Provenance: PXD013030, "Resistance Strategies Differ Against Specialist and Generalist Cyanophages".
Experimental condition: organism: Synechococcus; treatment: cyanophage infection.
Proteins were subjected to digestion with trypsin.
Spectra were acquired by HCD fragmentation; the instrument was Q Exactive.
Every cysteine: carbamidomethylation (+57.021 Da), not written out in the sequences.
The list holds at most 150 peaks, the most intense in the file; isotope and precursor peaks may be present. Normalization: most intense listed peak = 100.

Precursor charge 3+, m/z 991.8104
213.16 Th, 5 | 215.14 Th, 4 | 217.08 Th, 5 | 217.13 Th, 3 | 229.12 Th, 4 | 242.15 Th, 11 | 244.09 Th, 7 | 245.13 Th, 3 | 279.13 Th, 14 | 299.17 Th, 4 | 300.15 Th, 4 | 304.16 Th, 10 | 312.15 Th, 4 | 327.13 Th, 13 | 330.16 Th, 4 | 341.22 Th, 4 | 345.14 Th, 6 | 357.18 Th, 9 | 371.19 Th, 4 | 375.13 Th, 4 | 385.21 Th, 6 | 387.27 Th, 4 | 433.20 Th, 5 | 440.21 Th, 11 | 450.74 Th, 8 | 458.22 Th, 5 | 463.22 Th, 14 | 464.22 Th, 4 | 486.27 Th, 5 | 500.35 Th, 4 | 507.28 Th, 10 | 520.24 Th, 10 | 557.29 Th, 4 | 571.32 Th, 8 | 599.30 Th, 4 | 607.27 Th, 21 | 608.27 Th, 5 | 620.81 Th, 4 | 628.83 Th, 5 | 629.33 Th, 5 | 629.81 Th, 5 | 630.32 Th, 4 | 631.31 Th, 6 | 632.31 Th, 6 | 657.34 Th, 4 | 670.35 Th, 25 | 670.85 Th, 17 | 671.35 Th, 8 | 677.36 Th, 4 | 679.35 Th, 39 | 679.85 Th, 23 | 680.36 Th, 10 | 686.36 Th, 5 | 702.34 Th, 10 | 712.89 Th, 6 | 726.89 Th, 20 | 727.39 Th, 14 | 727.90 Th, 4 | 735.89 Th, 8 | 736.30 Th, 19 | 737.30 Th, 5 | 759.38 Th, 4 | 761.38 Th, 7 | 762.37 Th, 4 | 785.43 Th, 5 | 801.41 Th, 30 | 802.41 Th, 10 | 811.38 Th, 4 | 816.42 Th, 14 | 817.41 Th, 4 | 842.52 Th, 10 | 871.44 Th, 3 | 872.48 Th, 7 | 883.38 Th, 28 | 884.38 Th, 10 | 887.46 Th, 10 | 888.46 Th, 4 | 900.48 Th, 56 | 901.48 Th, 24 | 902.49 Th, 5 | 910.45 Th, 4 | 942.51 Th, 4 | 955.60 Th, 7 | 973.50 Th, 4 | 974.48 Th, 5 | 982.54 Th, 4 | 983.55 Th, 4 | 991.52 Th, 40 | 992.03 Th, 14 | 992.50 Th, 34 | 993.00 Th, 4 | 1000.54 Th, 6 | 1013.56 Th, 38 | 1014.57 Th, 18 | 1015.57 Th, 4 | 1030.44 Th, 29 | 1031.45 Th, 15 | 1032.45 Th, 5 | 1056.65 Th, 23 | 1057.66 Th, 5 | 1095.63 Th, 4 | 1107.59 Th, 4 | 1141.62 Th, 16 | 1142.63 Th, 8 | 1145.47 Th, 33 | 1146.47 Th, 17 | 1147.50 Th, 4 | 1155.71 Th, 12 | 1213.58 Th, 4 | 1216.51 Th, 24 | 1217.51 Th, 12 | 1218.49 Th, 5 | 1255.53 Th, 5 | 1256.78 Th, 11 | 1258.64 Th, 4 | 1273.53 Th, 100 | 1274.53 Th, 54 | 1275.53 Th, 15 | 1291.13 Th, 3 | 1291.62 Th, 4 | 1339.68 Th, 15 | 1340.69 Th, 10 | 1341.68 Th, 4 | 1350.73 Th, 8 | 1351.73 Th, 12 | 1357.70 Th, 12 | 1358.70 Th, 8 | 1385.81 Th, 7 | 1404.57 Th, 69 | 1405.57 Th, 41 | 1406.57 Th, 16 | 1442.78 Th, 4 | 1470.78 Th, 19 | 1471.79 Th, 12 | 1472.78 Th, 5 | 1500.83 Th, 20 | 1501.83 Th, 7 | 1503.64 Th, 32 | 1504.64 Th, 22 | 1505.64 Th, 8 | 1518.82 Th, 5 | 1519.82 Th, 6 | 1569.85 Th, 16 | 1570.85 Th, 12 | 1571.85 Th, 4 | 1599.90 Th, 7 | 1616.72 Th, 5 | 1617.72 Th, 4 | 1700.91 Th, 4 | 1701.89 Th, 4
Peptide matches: no reliable match
Observed mass: 2972.409 Da